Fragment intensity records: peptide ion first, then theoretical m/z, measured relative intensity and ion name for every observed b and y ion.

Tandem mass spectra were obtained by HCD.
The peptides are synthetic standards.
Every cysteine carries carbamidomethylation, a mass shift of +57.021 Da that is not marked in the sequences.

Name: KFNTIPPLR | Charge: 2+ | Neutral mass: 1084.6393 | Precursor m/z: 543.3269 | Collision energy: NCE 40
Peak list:
mz:175.119 ab:283 <y1>
mz:241.658 ab:17 <y4^2>
mz:276.171 ab:59 <b2>
mz:288.203 ab:24 <y2>
mz:351.203 ab:8 <b6^2>
mz:385.256 ab:78 <y3>
mz:390.214 ab:23 <b3>
mz:482.309 ab:999 <y4>
mz:491.261 ab:20 <b4>
mz:595.393 ab:161 <y5>
mz:604.345 ab:31 <b5>
mz:696.440 ab:211 <y6>
mz:701.398 ab:6 <b6>
mz:810.483 ab:481 <y7>
mz:957.552 ab:335 <y8>
//

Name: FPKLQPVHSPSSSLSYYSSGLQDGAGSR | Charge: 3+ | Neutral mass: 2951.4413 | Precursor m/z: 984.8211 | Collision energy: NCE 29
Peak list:
mz:175.119 ab:127 <y1>
mz:245.128 ab:92 <b2>
mz:319.172 ab:144 <y3>
mz:373.223 ab:145 <b3>
mz:390.210 ab:41 <y4>
mz:447.231 ab:603 <y5>
mz:486.307 ab:136 <b4>
mz:517.793 ab:47 <b9^2>
mz:562.258 ab:231 <y6>
mz:609.835 ab:57 <b11^2>
mz:614.366 ab:255 <b5>
mz:690.317 ab:371 <y7>
mz:696.867 ab:54 <b13^2>
mz:753.409 ab:145 <b14^2>
mz:796.925 ab:185 <b15^2>
mz:803.401 ab:165 <y8>
mz:810.487 ab:96 <b7>
mz:860.422 ab:563 <y9>
mz:878.457 ab:253 <b16^2>
mz:947.454 ab:528 <y10>
mz:959.989 ab:190 <b17^2>
mz:1003.505 ab:118 <b18^2>
mz:1034.486 ab:999 <y11>
mz:1197.549 ab:615 <y12>
mz:1282.127 ab:65 <b24^2>
mz:1360.613 ab:258 <y13>
mz:1447.645 ab:340 <y14>
//

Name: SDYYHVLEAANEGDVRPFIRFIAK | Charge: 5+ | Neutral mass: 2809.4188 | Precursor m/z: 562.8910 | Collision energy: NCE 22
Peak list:
mz:147.113 ab:71 <y1>
mz:203.066 ab:999 <b2>
mz:333.630 ab:25 <b5^2>
mz:366.130 ab:72 <b3>
mz:383.164 ab:108 <b6^2>
mz:416.264 ab:348 <y10^3>
mz:439.706 ab:115 <b7^2>
mz:473.614 ab:125 <y12^3>
mz:478.302 ab:26 <y4>
mz:504.227 ab:165 <b8^2>
mz:516.628 ab:95 <y13^3>
mz:539.746 ab:130 <b9^2>
mz:554.642 ab:477 <y14^3>
mz:578.321 ab:430 <y15^3>
mz:602.000 ab:606 <y16^3>
mz:623.893 ab:47 <y10^2>
mz:645.015 ab:457 <y17^3>
mz:666.252 ab:90 <b5>
mz:682.709 ab:214 <y18^3>
mz:709.917 ab:131 <y12^2>
mz:715.732 ab:72 <y19^3>
mz:761.418 ab:62 <y20^3>
mz:765.320 ab:102 <b6>
mz:774.438 ab:76 <y13^2>
mz:831.460 ab:129 <y14^2>
mz:878.404 ab:58 <b7>
mz:1007.447 ab:47 <b8>
//

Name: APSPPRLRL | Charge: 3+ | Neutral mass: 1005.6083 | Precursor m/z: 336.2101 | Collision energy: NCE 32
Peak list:
mz:132.102 ab:99 <y1>
mz:169.097 ab:49 <b2>
mz:279.198 ab:80 <y4^2>
mz:288.203 ab:74 <y2>
mz:327.724 ab:118 <y5^2>
mz:376.250 ab:641 <y6^2>
mz:401.287 ab:92 <y3>
mz:419.767 ab:999 <y7^2>
mz:468.293 ab:269 <y8^2>
mz:654.441 ab:55 <y5>
mz:751.494 ab:52 <y6>
//

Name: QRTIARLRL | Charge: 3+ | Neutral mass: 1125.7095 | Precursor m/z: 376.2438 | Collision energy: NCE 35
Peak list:
mz:132.102 ab:123 <y1>
mz:193.611 ab:60 <b3^2>
mz:250.153 ab:21 <b4^2>
mz:279.198 ab:39 <y4^2>
mz:285.167 ab:222 <b2>
mz:288.203 ab:501 <y2>
mz:314.716 ab:844 <y5^2>
mz:363.722 ab:317 <b6^2>
mz:371.258 ab:569 <y6^2>
mz:386.215 ab:812 <b3>
mz:401.287 ab:524 <y3>
mz:420.264 ab:200 <b7^2>
mz:421.782 ab:999 <y7^2>
mz:498.315 ab:714 <b8^2>
mz:499.299 ab:522 <b4>
mz:570.336 ab:186 <b5>
mz:628.425 ab:37 <y5>
//

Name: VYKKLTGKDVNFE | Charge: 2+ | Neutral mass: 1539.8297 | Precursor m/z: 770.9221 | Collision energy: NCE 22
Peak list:
mz:263.139 ab:55 <b2>
mz:295.129 ab:109 <y2>
mz:391.234 ab:90 <b3>
mz:409.172 ab:112 <y3>
mz:508.240 ab:59 <y4>
mz:519.329 ab:126 <b4>
mz:566.840 ab:37 <b10^2>
mz:623.267 ab:29 <y5>
mz:623.861 ab:373 <b11^2>
mz:632.413 ab:137 <b5>
mz:639.856 ab:356 <y11^2>
mz:697.396 ab:999 <b12^2>
mz:721.388 ab:130 <y12^2>
mz:733.461 ab:146 <b6>
mz:751.362 ab:36 <y6>
mz:790.482 ab:23 <b7>
mz:808.384 ab:165 <y7>
mz:909.431 ab:216 <y8>
mz:918.577 ab:90 <b8>
mz:1022.515 ab:222 <y9>
mz:1033.604 ab:61 <b9>
mz:1132.672 ab:127 <b10>
mz:1150.610 ab:201 <y10>
mz:1246.715 ab:53 <b11>
mz:1278.705 ab:37 <y11>
//

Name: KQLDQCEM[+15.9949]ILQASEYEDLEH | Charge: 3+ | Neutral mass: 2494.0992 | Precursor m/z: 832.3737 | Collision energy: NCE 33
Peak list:
mz:156.077 ab:999 <y1>
mz:257.161 ab:69 <b2>
mz:285.119 ab:314 <y2>
mz:307.169 ab:24 <b5^2>
mz:370.245 ab:227 <b3>
mz:387.184 ab:39 <b6^2>
mz:398.203 ab:226 <y3>
mz:451.705 ab:212 <b7^2>
mz:485.272 ab:211 <b4>
mz:513.230 ab:305 <y4>
mz:525.223 ab:650 <b8^2>
mz:581.765 ab:188 <b9^2>
mz:613.330 ab:177 <b5>
mz:638.307 ab:34 <b10^2>
mz:642.273 ab:232 <y5>
mz:702.336 ab:31 <b11^2>
mz:737.855 ab:45 <b12^2>
mz:773.361 ab:137 <b6>
mz:805.336 ab:370 <y6>
mz:902.404 ab:271 <b7>
mz:934.379 ab:118 <y7>
mz:1021.411 ab:332 <y8>
mz:1049.439 ab:463 <b8>
mz:1049.459 ab:463 <b17^2>
mz:1092.448 ab:308 <y9>
mz:1162.523 ab:297 <b9>
mz:1220.507 ab:92 <y10>
mz:1275.607 ab:104 <b10>
mz:1333.591 ab:65 <y11>
//

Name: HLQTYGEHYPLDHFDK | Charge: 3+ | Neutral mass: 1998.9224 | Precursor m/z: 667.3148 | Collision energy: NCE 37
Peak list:
mz:147.113 ab:408 <y1>
mz:251.150 ab:925 <b2>
mz:262.140 ab:278 <y2>
mz:379.209 ab:161 <b3>
mz:409.208 ab:404 <y3>
mz:480.257 ab:164 <b4>
mz:483.725 ab:508 <b8^2>
mz:546.267 ab:493 <y4>
mz:565.257 ab:44 <b9^2>
mz:643.320 ab:152 <b5>
mz:661.294 ab:232 <y5>
mz:700.341 ab:172 <b6>
mz:774.378 ab:129 <y6>
mz:811.368 ab:236 <y13^2>
mz:829.384 ab:999 <b7>
mz:871.431 ab:884 <y7>
mz:966.443 ab:152 <b8>
mz:1034.494 ab:240 <y8>
mz:1357.617 ab:43 <y11>
//

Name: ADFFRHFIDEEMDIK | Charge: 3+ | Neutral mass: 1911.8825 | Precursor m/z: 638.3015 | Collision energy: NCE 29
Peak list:
mz:147.113 ab:531 <y1>
mz:187.071 ab:98 <b2>
mz:260.197 ab:924 <y2>
mz:319.158 ab:25 <b5^2>
mz:334.140 ab:58 <b3>
mz:375.224 ab:66 <y3>
mz:387.688 ab:200 <b6^2>
mz:461.222 ab:348 <b7^2>
mz:506.264 ab:88 <y4>
mz:517.764 ab:151 <b8^2>
mz:570.268 ab:33 <y9^2>
mz:575.277 ab:308 <b9^2>
mz:635.307 ab:95 <y5>
mz:637.309 ab:143 <b5>
mz:639.799 ab:207 <b10^2>
mz:704.320 ab:414 <b11^2>
mz:716.848 ab:35 <y11^2>
mz:764.349 ab:143 <y6>
mz:769.840 ab:79 <b12^2>
mz:774.368 ab:502 <b6>
mz:790.382 ab:160 <y12^2>
mz:827.354 ab:999 <b13^2>
mz:863.917 ab:208 <y13^2>
mz:879.376 ab:548 <y7>
mz:921.430 ab:270 <y14^2>
mz:921.437 ab:270 <b7>
mz:992.461 ab:198 <y8>
mz:1034.521 ab:143 <b8>
mz:1149.548 ab:58 <b9>
//

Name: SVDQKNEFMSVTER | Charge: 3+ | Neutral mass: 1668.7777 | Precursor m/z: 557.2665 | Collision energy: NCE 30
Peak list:
mz:175.119 ab:120 <y1>
mz:187.108 ab:251 <b2>
mz:302.135 ab:29 <b3>
mz:304.162 ab:47 <y2>
mz:361.679 ab:14 <y6^2>
mz:401.190 ab:58 <b7^2>
mz:405.209 ab:324 <y3>
mz:430.193 ab:16 <b4>
mz:504.278 ab:194 <y4>
mz:558.288 ab:17 <b5>
mz:591.310 ab:999 <y5>
mz:620.803 ab:133 <y10^2>
mz:672.331 ab:51 <b6>
mz:684.832 ab:81 <y11^2>
mz:722.350 ab:658 <y6>
mz:742.346 ab:325 <y12^2>
mz:801.374 ab:253 <b7>
mz:869.419 ab:157 <y7>
mz:948.442 ab:162 <b8>
mz:998.461 ab:96 <y8>
mz:1112.504 ab:175 <y9>
mz:1240.599 ab:19 <y10>
//

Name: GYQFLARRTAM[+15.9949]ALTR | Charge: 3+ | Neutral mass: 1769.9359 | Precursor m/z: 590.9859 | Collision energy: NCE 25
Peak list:
mz:175.119 ab:999 <y1>
mz:221.092 ab:361 <b2>
mz:349.151 ab:462 <b3>
mz:389.251 ab:58 <y3>
mz:460.288 ab:250 <y4>
mz:468.258 ab:219 <y8^2>
mz:496.219 ab:155 <b4>
mz:496.775 ab:515 <b8^2>
mz:546.309 ab:409 <y9^2>
mz:547.299 ab:277 <b9^2>
mz:581.827 ab:95 <y10^2>
mz:582.817 ab:97 <b10^2>
mz:607.323 ab:138 <y5>
mz:656.335 ab:87 <b11^2>
mz:678.360 ab:137 <y6>
mz:691.854 ab:181 <b12^2>
mz:711.904 ab:144 <y12^2>
mz:748.396 ab:382 <b13^2>
mz:775.933 ab:167 <y13^2>
mz:779.408 ab:114 <y7>
mz:798.919 ab:799 <b14^2>
//